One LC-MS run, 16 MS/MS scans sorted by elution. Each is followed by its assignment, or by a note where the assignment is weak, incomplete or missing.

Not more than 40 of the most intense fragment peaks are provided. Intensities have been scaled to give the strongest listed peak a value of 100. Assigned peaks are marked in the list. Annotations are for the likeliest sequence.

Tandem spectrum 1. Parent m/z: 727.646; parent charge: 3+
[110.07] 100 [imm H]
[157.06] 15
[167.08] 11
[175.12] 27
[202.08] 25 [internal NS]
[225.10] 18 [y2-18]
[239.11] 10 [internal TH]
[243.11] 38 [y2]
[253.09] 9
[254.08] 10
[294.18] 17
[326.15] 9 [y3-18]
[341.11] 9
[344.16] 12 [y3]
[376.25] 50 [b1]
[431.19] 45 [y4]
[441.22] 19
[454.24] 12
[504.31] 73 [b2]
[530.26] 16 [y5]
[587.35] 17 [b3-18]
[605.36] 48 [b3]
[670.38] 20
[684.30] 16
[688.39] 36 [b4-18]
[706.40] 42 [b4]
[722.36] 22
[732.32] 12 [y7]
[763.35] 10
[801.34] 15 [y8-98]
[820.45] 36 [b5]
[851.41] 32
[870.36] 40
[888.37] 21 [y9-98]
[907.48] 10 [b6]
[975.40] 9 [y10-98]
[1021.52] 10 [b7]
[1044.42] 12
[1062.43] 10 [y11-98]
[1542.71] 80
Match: (tmtpro)-AQTTNSNSSSS(ph)SDVSTHS (possible); alternatively (tmtpro)-AQTTNSNSSS(ph)SSDVSTHS (unlikely); alternatively (tmtpro)-AQTTNSNSS(ph)SSSDVSTHS (unlikely); alternatively (tmtpro)-AQTTNSNS(ph)SSSSDVSTHS (unlikely)
Protein's organism: Rattus norvegicus
Precursor neutral mass: 2179.916 Da

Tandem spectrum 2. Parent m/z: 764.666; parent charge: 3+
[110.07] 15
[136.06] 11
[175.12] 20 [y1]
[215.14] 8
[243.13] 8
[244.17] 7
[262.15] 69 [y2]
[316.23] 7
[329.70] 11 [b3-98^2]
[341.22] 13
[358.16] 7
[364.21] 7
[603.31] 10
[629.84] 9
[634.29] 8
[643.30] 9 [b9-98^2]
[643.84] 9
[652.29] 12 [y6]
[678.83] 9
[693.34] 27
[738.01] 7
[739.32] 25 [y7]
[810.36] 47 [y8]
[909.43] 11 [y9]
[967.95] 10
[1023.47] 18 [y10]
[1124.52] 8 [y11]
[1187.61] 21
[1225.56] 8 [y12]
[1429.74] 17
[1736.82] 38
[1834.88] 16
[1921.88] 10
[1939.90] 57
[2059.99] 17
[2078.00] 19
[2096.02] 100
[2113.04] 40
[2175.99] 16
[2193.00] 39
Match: (tmtpro)-RQS(ph)SGS(ph)TTNVASTSSDSR (possible); alternatively (tmtpro)-RQS(ph)S(ph)GSTTNVASTSSDSR (possible)
Protein's organism: Rattus norvegicus
Precursor neutral mass: 2290.976 Da

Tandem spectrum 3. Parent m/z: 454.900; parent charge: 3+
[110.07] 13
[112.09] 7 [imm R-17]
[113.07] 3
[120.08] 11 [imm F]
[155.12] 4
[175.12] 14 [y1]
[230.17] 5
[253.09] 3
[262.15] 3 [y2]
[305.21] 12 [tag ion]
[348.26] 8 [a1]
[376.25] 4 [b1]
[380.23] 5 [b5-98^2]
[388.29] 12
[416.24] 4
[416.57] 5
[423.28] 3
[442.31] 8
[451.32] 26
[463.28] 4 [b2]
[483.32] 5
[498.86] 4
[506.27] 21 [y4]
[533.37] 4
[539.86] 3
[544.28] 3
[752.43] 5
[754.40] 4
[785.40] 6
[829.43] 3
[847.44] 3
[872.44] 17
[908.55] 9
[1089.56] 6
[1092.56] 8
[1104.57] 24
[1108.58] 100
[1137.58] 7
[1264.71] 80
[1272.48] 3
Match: (tmtpro)-ASAS(ph)RPFSR (probable)
Formula: C49[13C]7H93N16[15N]2O19P
Monoisotopic mass: 1361.6778 Da
Intensity explained: 19%
Protein's organism: Rattus norvegicus
Precursor neutral mass: 1361.678 Da

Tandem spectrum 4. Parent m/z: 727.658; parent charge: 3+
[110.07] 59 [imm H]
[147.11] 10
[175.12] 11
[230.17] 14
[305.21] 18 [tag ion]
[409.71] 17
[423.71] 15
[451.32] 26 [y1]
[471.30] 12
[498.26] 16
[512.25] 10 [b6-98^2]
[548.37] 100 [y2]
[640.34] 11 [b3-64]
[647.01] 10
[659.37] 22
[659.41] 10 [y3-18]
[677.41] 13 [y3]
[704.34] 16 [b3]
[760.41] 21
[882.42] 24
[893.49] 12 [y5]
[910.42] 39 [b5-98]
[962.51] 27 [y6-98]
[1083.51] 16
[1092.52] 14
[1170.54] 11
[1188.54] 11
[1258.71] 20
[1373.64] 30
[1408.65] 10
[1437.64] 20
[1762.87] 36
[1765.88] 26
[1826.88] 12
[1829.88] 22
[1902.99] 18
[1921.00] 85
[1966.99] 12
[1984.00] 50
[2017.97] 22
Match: (tmtpro)-M(ox)HDS(ph)HLS(ph)SEEPK(tmtpro) (confident)
Formula: C73[13C]14H141N19[15N]4O35P2S
Monoisotopic mass: 2179.9507 Da
Intensity explained: 37%
Precursor neutral mass: 2179.952 Da

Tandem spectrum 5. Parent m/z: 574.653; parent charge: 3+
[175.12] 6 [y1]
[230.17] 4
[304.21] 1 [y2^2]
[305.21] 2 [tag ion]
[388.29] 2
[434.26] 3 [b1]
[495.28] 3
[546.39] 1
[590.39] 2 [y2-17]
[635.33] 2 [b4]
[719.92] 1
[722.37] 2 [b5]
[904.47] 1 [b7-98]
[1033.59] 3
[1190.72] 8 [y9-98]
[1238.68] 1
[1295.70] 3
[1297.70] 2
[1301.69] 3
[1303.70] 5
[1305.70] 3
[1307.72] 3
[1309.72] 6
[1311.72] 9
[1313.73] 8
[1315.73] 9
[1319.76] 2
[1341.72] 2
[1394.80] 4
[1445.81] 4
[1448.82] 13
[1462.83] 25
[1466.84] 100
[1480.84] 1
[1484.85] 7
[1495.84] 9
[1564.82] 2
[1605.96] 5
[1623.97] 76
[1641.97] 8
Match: (tmtpro)-EGGSSLS(ph)IK(tmtpro)R (probable); alternatively (tmtpro)-EGGSS(ph)LSIK(tmtpro)R (unlikely)
Formula: C58[13C]14H127N16[15N]4O25P
Monoisotopic mass: 1720.9370 Da
Intensity explained: 8%
Precursor neutral mass: 1720.937 Da

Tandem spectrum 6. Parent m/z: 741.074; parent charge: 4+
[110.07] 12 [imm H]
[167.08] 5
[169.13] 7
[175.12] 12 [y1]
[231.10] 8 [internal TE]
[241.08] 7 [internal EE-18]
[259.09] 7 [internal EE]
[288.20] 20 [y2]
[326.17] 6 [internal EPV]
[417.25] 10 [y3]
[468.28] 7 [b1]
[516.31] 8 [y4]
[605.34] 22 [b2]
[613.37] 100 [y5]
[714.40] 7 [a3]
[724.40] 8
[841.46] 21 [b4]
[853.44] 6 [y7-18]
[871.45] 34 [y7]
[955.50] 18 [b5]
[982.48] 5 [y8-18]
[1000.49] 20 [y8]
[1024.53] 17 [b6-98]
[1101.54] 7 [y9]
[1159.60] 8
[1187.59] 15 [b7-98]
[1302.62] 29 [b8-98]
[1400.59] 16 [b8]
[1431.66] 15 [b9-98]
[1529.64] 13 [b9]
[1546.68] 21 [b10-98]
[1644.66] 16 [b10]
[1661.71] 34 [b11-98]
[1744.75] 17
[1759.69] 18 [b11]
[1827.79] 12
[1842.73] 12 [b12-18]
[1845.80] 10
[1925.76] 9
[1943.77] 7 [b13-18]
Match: (tmtpro)-YHHVNS(ph)YDEDDTTEEEPVEIR (confident)
Formula: C117[13C]7H183N30[15N]2O50P
Monoisotopic mass: 2960.2674 Da
Intensity explained: 88%
Precursor neutral mass: 2960.267 Da

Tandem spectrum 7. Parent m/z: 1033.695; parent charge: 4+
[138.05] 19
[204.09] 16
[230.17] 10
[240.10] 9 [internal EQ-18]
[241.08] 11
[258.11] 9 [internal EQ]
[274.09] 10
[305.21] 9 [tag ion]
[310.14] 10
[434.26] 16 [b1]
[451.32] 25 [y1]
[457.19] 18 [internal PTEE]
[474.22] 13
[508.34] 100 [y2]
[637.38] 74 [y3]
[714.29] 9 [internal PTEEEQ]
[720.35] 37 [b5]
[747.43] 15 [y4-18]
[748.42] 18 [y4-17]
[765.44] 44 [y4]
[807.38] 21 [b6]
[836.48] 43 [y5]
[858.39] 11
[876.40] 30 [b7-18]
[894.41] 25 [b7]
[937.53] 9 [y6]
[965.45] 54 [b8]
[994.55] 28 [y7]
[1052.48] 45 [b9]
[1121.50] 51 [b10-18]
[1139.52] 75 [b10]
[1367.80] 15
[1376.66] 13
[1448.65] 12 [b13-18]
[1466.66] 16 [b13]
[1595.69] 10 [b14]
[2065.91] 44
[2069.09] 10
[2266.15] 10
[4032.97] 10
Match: (tmtpro)-EGGGDSSASSPTEEEQEQGEISAC(cam)S(ph)DEGTAQEGK(tmtpro) (possible); alternatively (tmtpro)-EGGGDSSASSPTEEEQEQGEIS(ph)AC(cam)SDEGTAQEGK(tmtpro) (possible)
Protein's organism: Rattus norvegicus
Precursor neutral mass: 4130.751 Da

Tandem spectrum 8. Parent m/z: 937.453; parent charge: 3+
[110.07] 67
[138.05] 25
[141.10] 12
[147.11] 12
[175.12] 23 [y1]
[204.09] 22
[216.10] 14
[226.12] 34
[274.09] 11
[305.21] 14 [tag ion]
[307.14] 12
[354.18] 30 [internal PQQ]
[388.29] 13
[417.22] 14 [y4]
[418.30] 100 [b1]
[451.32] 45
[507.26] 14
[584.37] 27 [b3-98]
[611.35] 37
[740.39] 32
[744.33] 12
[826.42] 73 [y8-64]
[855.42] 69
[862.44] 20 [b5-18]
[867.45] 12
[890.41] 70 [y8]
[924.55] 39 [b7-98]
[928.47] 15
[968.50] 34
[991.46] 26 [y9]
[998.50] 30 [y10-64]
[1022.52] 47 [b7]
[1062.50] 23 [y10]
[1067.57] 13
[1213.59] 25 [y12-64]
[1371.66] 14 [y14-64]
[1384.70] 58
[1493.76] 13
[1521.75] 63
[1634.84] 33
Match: (tmtpro)-LPS(ph)PTAAPQQSASQATPM(ox)TQGQGR (probable)
Formula: C107[13C]7H190N33[15N]2O43PS
Monoisotopic mass: 2809.3391 Da
Intensity explained: 46%
Protein's organism: Rattus norvegicus
Precursor neutral mass: 2809.337 Da

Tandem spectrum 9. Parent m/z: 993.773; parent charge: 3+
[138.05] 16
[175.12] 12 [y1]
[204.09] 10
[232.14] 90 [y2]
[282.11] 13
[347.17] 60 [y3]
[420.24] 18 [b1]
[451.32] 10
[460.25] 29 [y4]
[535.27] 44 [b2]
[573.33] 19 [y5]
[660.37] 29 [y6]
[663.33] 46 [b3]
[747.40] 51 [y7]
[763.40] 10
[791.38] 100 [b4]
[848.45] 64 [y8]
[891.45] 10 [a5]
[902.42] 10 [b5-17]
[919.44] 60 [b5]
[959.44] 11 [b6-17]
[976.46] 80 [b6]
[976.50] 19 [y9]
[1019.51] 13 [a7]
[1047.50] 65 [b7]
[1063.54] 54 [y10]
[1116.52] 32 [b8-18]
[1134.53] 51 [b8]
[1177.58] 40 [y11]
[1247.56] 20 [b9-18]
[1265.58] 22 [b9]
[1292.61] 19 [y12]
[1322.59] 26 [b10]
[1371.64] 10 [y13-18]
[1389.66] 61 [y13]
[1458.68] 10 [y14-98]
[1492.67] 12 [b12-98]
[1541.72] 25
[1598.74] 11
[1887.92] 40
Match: (tmtpro)-DDQQQGASMGTS(ph)PDNSQTSSLIDGR (probable)
Formula: C108[13C]7H189N34[15N]2O52PS
Monoisotopic mass: 2978.2885 Da
Intensity explained: 90%
Protein's organism: Rattus norvegicus
Precursor neutral mass: 2978.297 Da

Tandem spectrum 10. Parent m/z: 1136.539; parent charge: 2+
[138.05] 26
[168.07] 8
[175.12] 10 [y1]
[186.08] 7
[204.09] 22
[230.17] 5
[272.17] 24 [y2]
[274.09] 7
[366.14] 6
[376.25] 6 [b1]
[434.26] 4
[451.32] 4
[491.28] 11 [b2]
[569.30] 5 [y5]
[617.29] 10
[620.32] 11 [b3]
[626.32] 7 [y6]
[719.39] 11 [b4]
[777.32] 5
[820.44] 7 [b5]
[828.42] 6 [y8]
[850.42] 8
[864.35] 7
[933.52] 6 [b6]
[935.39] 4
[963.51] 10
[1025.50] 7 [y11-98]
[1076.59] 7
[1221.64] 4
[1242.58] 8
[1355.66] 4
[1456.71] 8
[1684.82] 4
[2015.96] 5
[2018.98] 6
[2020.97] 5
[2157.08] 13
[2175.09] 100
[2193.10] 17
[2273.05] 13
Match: (tmtpro)-ADEVTLSEAGS(ph)TTGPAEPR (probable); alternatively (tmtpro)-ADEVTLS(ph)EAGSTTGPAEPR (unlikely)
Formula: C85[13C]7H152N23[15N]2O39P
Monoisotopic mass: 2271.0592 Da
Intensity explained: 25%
Protein's organism: Rattus norvegicus
Precursor neutral mass: 2271.063 Da

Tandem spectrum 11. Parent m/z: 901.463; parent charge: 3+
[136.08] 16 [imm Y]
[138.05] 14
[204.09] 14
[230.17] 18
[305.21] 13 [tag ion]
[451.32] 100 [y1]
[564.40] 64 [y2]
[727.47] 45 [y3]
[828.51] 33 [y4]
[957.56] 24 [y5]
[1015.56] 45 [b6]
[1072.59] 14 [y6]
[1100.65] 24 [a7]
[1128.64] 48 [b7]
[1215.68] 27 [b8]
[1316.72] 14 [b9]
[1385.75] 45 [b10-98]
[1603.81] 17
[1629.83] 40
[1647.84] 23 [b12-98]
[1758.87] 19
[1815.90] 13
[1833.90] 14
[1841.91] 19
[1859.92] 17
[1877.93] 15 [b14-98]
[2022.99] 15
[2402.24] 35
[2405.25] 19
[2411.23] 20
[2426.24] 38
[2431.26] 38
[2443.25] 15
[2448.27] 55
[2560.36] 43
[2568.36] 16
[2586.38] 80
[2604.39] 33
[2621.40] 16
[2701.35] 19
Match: (tmtpro)-RNPNTQLSTS(ph)FDETYIK(tmtpro) (probable)
Formula: C103[13C]14H187N26[15N]4O40P
Monoisotopic mass: 2701.3610 Da
Intensity explained: 47%
Protein's organism: Rattus norvegicus
Precursor neutral mass: 2701.367 Da

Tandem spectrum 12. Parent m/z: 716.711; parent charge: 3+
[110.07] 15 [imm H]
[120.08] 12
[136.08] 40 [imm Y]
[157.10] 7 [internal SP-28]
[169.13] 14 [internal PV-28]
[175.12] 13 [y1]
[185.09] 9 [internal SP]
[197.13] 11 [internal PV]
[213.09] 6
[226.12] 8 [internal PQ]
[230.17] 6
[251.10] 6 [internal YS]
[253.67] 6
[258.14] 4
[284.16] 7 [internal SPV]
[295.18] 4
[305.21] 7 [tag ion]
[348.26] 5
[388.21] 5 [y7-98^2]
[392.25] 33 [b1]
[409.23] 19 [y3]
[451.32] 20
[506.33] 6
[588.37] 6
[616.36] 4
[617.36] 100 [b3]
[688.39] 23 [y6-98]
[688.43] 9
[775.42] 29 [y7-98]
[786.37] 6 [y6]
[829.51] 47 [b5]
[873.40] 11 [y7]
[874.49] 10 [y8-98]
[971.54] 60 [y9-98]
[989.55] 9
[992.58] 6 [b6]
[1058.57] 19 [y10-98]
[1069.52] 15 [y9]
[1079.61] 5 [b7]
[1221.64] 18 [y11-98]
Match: (tmtpro)-SPQVLYSPVSPLS(ph)PHR (confident)
Formula: C88[13C]7H152N23[15N]2O29P
Monoisotopic mass: 2147.1101 Da
Intensity explained: 85%
Protein's organism: Rattus norvegicus
Precursor neutral mass: 2147.111 Da

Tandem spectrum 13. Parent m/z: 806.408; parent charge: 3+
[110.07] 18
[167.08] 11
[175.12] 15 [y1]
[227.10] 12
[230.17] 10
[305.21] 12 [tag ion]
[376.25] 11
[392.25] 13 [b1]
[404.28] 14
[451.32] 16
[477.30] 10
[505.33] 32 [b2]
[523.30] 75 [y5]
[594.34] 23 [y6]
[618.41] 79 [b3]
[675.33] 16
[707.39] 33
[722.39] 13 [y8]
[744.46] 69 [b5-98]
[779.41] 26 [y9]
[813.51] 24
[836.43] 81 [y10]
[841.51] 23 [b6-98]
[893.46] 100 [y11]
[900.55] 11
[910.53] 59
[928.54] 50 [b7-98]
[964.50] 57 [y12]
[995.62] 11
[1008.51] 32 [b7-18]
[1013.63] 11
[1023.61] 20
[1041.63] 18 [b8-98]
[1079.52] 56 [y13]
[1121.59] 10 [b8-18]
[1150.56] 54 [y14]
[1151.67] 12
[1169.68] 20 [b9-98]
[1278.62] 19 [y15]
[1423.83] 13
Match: (tmtpro)-SIIGS(ph)PSLQADAGGGGAAPGPPR (confident)
Formula: C94[13C]7H167N28[15N]2O36P
Monoisotopic mass: 2416.2072 Da
Intensity explained: 74%
Precursor neutral mass: 2416.202 Da

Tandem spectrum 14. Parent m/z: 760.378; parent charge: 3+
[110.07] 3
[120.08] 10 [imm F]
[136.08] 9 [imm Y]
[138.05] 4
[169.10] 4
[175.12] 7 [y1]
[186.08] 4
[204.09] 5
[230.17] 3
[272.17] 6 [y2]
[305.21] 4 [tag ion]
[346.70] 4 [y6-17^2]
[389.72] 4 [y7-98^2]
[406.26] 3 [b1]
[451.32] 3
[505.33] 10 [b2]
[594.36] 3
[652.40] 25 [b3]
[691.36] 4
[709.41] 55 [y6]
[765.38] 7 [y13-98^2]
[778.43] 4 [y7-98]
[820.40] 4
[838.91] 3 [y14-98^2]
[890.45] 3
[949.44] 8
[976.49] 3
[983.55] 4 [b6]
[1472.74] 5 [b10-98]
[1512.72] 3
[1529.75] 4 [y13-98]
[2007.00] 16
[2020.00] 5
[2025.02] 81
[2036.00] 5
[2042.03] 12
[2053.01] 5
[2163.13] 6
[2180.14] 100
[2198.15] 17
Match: (tmtpro)-TVFPFSYQES(ph)PPRSPR (probable)
Formula: C95[13C]7H153N24[15N]2O31P
Monoisotopic mass: 2278.1108 Da
Intensity explained: 35%
Protein's organism: Rattus norvegicus
Precursor neutral mass: 2278.112 Da

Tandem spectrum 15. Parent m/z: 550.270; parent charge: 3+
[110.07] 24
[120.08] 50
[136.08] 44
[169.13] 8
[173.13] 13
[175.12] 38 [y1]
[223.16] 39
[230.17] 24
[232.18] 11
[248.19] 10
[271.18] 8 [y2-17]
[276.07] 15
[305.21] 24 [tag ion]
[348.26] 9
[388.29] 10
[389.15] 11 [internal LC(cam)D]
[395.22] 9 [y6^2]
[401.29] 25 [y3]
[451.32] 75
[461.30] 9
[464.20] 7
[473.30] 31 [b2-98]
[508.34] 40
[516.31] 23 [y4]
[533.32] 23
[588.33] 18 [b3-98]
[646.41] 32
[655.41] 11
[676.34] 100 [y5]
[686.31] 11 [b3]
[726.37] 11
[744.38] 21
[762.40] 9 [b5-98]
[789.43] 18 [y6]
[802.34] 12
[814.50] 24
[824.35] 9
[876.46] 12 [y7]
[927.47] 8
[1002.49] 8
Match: (tmtpro)-S(ph)VDSSLC(cam)DLLR (confident)
Formula: C59[13C]7H115N16[15N]2O26PS
Monoisotopic mass: 1647.7864 Da
Intensity explained: 38%
Precursor neutral mass: 1647.788 Da

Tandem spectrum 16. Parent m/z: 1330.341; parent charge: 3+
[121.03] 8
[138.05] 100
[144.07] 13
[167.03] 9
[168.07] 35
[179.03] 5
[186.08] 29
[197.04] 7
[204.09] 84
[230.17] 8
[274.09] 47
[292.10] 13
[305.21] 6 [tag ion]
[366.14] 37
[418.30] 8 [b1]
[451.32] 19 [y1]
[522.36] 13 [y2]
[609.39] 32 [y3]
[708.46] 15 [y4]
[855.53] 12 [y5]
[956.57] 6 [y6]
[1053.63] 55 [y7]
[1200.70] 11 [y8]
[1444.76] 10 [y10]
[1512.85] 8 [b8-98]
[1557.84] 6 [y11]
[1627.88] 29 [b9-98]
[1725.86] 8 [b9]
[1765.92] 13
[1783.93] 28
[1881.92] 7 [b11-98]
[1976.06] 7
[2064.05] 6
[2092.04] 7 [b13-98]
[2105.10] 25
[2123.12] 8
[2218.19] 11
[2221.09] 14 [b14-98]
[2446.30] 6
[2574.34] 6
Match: (tmtpro)-IK(tmtpro)ES(ph)ETFSDSS(ph)PIEIIDEFPTFVSAK(tmtpro) (possible); alternatively (tmtpro)-IK(tmtpro)ESET(ph)FSDSS(ph)PIEIIDEFPTFVSAK(tmtpro) (unlikely); alternatively (tmtpro)-IK(tmtpro)ESETFS(ph)DSS(ph)PIEIIDEFPTFVSAK(tmtpro) (unlikely); alternatively (tmtpro)-IK(tmtpro)ES(ph)ETFSDS(ph)SPIEIIDEFPTFVSAK(tmtpro) (unlikely)
Protein's organism: Rattus norvegicus
Precursor neutral mass: 3988.001 Da

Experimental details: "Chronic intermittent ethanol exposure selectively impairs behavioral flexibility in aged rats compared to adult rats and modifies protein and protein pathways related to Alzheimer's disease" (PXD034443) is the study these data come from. The specimen is from Rattus norvegicus. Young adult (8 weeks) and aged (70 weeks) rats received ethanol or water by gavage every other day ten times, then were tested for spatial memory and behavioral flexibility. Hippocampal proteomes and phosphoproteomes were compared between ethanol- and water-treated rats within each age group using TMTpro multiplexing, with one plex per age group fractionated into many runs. Experimental condition: material: hippocampus; time: young adult (8 weeks old at start); extract: phosphopeptide enrichment; tmt mix: ethanol gavage and water gavage rats; fraction: 3. The proteins had been digested by trypsin. Run on Q Exactive HF.